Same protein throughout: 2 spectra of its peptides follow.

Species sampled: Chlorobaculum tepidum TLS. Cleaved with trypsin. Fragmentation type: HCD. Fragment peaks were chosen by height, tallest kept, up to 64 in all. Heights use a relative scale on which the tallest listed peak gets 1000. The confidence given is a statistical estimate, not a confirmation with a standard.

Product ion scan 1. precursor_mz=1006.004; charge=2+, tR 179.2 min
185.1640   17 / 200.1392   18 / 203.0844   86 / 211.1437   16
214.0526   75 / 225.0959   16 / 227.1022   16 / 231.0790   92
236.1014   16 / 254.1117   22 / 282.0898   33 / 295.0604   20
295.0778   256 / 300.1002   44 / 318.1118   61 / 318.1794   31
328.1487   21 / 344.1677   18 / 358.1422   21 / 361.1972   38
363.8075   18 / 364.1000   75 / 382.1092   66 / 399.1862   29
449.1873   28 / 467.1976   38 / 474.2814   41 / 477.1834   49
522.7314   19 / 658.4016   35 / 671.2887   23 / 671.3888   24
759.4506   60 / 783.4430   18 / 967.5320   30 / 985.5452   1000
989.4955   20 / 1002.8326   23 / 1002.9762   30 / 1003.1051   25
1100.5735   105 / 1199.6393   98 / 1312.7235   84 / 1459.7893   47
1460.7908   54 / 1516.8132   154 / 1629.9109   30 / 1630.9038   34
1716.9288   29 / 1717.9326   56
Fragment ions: y2 +WR at 361.1972 | y3 +I at 474.2814 | y5 +AL at 658.4016 | y6 +T at 759.4506 | y8 +PE at 985.5452 | y9 +D at 1100.5735 | y10 +V at 1199.6393 | y11 +L at 1312.7235 | y12 +F at 1459.7893 | y13 +G at 1516.8132 | y14 +I at 1629.9109 | y15 +S at 1716.9288 | b2 +M(ox)M(ox) at 295.0778 | b3 +S at 382.1092 | y2-NH3 at 344.1677 | y8-H2O at 967.5320 | b2-CH4SO at 231.0790 | b3-CH4SO at 318.1118 | b3-H2O at 364.1000 | b4-H2O at 477.1834 | int PE at 227.1022 | int IGF at 318.1794 | int PET at 328.1487 | int PETA at 399.1862 | y12 isotope at 1460.7908 | y14 isotope at 1630.9038 | y15 isotope at 1717.9326
Sequence: M(ox)M(ox)SIGFLVDPETALIWR
How sure: 99%

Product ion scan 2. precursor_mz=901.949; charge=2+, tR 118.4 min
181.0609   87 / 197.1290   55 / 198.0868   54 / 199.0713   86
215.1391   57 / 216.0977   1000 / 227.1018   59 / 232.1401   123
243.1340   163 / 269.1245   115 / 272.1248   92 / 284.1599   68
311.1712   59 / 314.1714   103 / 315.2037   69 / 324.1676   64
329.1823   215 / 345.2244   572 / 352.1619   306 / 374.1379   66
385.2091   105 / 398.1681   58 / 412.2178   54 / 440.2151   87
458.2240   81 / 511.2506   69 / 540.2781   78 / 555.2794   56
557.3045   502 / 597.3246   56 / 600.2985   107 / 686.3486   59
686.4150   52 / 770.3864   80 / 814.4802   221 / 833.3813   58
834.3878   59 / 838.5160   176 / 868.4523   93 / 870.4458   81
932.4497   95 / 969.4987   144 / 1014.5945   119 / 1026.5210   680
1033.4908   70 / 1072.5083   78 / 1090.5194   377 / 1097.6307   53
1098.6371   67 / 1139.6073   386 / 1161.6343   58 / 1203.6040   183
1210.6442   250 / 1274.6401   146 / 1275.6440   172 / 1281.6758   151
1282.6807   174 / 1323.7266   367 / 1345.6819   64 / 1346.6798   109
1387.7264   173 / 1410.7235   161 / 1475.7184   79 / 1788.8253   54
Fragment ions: y2 +GR at 232.1401 | y3 +L at 345.2244 | y5 +PD at 557.3045 | y6 +E at 686.3486 | y7 +M(ox) at 833.3813 | y8 +V at 932.4497 | y9 +T at 1033.4908 | y10 +G at 1090.5194 | y11 +L at 1203.6040 | y12 +A at 1274.6401 | y13 +A at 1345.6819 | b2 +SQ at 216.0977 | b3 +I at 329.1823 | b4 +E at 458.2240 | b6 +AA at 600.2985 | y5-NH3 at 540.2781 | y8-CH4SO at 868.4523 | y9-CH4SO at 969.4987 | y10-CH4SO at 1026.5210 | y10-H2O at 1072.5083 | y11-CH4SO at 1139.6073 | y12-CH4SO at 1210.6442 | y13-CH4SO at 1281.6758 | y14-CH4SO at 1410.7235 | b2-H2O at 198.0868 | b2-NH3 at 199.0713 | b3-H2O at 311.1712 | b4-H2O at 440.2151 | b5-H2O at 511.2506 | int IE-CO at 215.1391 | int EP at 227.1018 | int IE at 243.1340 | int EAA at 272.1248 | int IEA at 314.1714 | int M(ox)EP at 374.1379 | int IEAA at 385.2091 | y7 isotope at 834.3878 | y12 isotope at 1275.6440 | y13-CH4SO isotope at 1282.6807
Sequence: SQIEAALGTVM(ox)EPDLGR
How sure: 99%
Probable second peptide in the scan: GGPGM(ox)PEM(ox)LSPTSAIIGR/2 at m/z 901.94, with b4 at 269.1245 | y8 at 814.4802 | y10 at 1014.5945 | y11 at 1161.6343 | y13 at 1387.7264

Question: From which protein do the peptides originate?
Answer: Iron-sulfur cluster carrier protein (CT1785, Q8KBK2).

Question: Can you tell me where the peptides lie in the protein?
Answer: SQIEAALGTVMEPDLGR (7-23), MMSIGFLVDPETALIWR (193-209).

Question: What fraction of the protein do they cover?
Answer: 9% coverage, from 34 of 375 residues.